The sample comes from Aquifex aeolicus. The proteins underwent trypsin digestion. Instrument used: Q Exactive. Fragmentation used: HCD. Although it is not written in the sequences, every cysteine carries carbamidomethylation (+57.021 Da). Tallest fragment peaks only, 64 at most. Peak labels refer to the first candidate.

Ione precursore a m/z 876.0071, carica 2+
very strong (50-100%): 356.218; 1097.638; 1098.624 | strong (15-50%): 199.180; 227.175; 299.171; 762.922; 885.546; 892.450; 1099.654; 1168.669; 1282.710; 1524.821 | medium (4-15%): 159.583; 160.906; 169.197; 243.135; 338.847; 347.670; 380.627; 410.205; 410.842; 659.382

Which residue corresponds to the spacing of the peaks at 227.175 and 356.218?
Subtraction gives 129.043, which matches the residue mass of glutamate (E) (129.043).

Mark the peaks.
y5 at 659.382; y7 +II at 885.546; y9 +PD at 1097.638; y10 +A at 1168.669; y11 +N at 1282.710; y13 +EL at 1524.821; y13^2 at 762.922; b2 +LI at 227.175; b3 +E at 356.218; a2 at 199.180; IE internal at 243.135; LNA internal at 299.171

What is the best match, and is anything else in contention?
LIELNAPDIIIRNEK [firm]